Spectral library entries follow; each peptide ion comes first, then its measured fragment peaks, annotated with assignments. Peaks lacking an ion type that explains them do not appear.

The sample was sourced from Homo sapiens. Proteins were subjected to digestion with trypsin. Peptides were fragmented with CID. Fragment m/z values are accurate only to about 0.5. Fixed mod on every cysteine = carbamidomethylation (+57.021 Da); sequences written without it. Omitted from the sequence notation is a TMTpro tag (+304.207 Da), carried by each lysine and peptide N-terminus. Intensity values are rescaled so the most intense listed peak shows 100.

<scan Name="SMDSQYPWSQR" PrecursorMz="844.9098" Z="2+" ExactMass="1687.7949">
<Mz>523.44 638.44 639.44 673.41 725.31 853.54 1016.63 1051.64</Mz>
<intensity>21.0 100.0 51.4 38.8 11.0 11.4 53.5 93.6</intensity>
<ann>"b2" "b3" "b3 iso1" "y5" "b4" "b5" "b6" "y8"</ann>
</scan>
Confidence: fairly confident

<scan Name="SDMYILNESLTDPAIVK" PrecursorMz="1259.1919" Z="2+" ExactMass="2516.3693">
<Mz>451.41 507.42 550.57 663.56 801.56 831.76 832.73 914.68 946.77 1027.72 1047.90 1141.82 1142.81 1161.03 1248.07 1270.92 1357.89 1377.03 1452.98 1470.97 1491.22 1572.15 1604.29 1669.11 1687.15 1687.97 1717.27 1855.29 1968.34</Mz>
<intensity>25.2 9.0 16.9 6.1 17.0 100.0 8.9 23.9 14.8 28.7 18.5 9.5 5.7 5.9 6.9 11.4 13.0 5.9 9.9 9.4 12.1 17.8 16.2 9.7 83.4 17.0 5.2 7.6 12.1</intensity>
<ann>"y1" "b2" "y2" "y3" "b4" "y5" "y5 iso1" "b5" "y6" "b6" "y7" "b7" "b7 iso1" "y8" "y9" "b8" "b9" "y10" "b10-H2O" "b10" "y11" "b11" "y12" "b12-H2O" "b12" "b12 iso1" "y13" "b14" "b15"</ann>
</scan>
Confidence: confident

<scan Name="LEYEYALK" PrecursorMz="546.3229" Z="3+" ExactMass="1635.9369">
<Mz>282.77 399.98 420.27 451.39 452.37 501.96 537.45 564.44 565.51 594.00 635.53 636.69 839.56 840.57 1002.64 1073.68 1074.73</Mz>
<intensity>3.3 5.5 2.7 71.6 9.0 35.6 100.0 32.4 6.8 89.0 8.4 1.4 10.0 3.1 2.7 8.8 3.3</intensity>
<ann>"y2++" "y4++" "b4++" "y1" "y1 iso1" "b5++" "b6++" "y2" "y2 iso1" "b7++" "y3" "y3 iso1" "b4" "b4 iso1" "b5" "b6" "b6 iso1"</ann>
</scan>
Confidence: fairly confident

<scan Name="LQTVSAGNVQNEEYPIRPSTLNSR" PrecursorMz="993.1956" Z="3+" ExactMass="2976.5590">
<Mz>390.45 418.45 546.52 647.62 652.71 717.29 728.64 746.62 747.60 774.66 775.57 833.74 838.78 902.79 961.76 1075.82 1103.08 1123.89 1124.89 1174.98 1303.01</Mz>
<intensity>14.2 46.1 24.2 24.4 100.0 41.7 12.1 38.0 13.7 45.2 19.9 22.1 14.0 12.9 11.8 11.8 39.1 46.1 22.1 17.1 13.7</intensity>
<ann>"a1" "b1" "b2" "b3" "y11++" "y12++" "b4-H2O" "b4" "b4 iso1" "y7" "y7 iso1" "b5" "y14++" "y15++" "b7" "b8" "b17++" "y10-NH3" "y10-NH3 iso1" "b9" "b10"</ann>
</scan>
Confidence: confident